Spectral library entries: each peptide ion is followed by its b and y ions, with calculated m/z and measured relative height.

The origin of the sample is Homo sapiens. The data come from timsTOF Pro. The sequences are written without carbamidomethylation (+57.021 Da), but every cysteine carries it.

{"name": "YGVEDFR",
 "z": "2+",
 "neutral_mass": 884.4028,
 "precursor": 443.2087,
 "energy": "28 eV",
 "data": [[722.347, 100.0, "y6"], [322.187, 76.9, "y2"], [566.257, 45.5, "y4"], [665.325, 20.3, "y5"], [437.214, 19.8, "y3"]]}

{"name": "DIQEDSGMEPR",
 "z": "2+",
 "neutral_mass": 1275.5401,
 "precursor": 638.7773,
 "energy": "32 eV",
 "data": [[920.378, 100.0, "y8"], [486.219, 62.5, "b4"], [357.177, 57.8, "b3"], [1048.436, 57.0, "y9"], [876.340, 55.7, "b8"], [272.172, 52.3, "y2"], [589.276, 48.1, "y5"], [791.335, 38.0, "y7"], [229.118, 36.7, "b2"], [532.255, 35.9, "y4"], [401.214, 32.1, "y3"], [688.278, 26.6, "b6"], [601.246, 25.7, "b5"], [745.300, 23.6, "b7"], [676.308, 22.8, "y6"]]}

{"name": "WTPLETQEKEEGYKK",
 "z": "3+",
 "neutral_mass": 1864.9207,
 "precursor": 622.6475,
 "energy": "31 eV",
 "data": [[789.904, 100.0, "y13²⁺"], [620.314, 38.5, "y10²⁺"], [741.378, 37.8, "y12²⁺"], [1239.622, 36.5, "y10"], [1481.748, 35.1, "y12"], [275.208, 30.8, "y2"], [1010.515, 28.8, "y8"], [495.293, 27.4, "y4"], [684.836, 27.1, "y11²⁺"], [621.804, 21.4, "b10²⁺"], [624.335, 15.1, "y5"]]}

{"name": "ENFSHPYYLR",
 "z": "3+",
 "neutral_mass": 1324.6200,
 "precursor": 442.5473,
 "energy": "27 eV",
 "data": [[288.203, 100.0, "y2"], [711.382, 88.6, "y5"], [244.093, 87.0, "b2"], [356.195, 53.8, "y5²⁺"], [468.240, 50.0, "y7²⁺"], [614.330, 40.2, "y4"], [451.266, 35.3, "y3"], [935.473, 33.2, "y7"], [848.441, 32.6, "y6"]]}

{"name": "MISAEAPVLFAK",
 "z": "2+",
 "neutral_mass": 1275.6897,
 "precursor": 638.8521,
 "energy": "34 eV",
 "data": [[674.424, 100.0, "y6"], [332.164, 74.4, "b3"], [874.503, 62.8, "y8"], [1032.572, 62.8, "y10"], [577.371, 42.1, "y5"], [365.218, 37.8, "y3"], [1145.656, 32.9, "y11"], [745.461, 31.1, "y7"], [532.244, 28.1, "b5"], [1059.554, 28.1, "b10"], [945.540, 6.1, "y9"]]}

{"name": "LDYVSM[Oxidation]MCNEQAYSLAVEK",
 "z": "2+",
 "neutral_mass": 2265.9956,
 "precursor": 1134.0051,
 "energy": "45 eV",
 "data": [[446.261, 100.0, "y4"], [856.358, 99.1, "b7"], [392.182, 88.8, "b3"], [491.250, 87.9, "b4"], [880.477, 77.6, "y8"], [375.224, 56.9, "y3"], [646.377, 56.1, "y6"], [809.440, 46.6, "y7"], [578.282, 44.8, "b5"]]}

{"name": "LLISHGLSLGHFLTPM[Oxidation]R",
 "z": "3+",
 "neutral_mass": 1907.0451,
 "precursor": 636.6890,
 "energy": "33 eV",
 "data": [[411.248, 100.0, "b8²⁺"], [564.830, 55.8, "b11²⁺"], [780.407, 53.6, "y6"], [897.988, 53.1, "y16²⁺"], [672.858, 50.4, "y12²⁺"], [621.372, 46.0, "b6"], [974.488, 43.3, "y8"], [587.805, 37.9, "y10²⁺"], [841.446, 37.5, "y15²⁺"], [520.255, 36.2, "y4"], [741.388, 35.7, "y13²⁺"], [784.904, 33.0, "y14²⁺"], [1344.709, 32.2, "y12"], [821.488, 30.3, "b8"], [991.594, 30.3, "b10"], [633.339, 24.1, "y5"], [934.572, 19.2, "b9"], [638.364, 4.0, "b12²⁺"]]}

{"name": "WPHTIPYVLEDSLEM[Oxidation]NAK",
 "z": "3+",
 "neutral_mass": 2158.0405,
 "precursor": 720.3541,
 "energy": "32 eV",
 "data": [[1165.541, 100.0, "y10"], [719.854, 97.4, "b12²⁺"], [635.330, 73.9, "b5"], [676.338, 71.2, "b11²⁺"], [497.761, 70.6, "b8²⁺"], [923.414, 67.3, "y8"], [522.246, 66.0, "b4"], [938.461, 62.1, "y16²⁺"], [1052.456, 62.1, "y9"], [895.446, 58.8, "b7"], [721.355, 58.2, "y6"], [1236.641, 51.6, "b10"], [808.387, 47.7, "y7"], [462.211, 44.4, "y8²⁺"], [608.271, 43.1, "y5"], [994.515, 42.5, "b8"], [1264.609, 42.5, "y11"], [332.193, 38.6, "y3"], [971.456, 37.9, "b16²⁺"], [1107.599, 33.3, "b9"]]}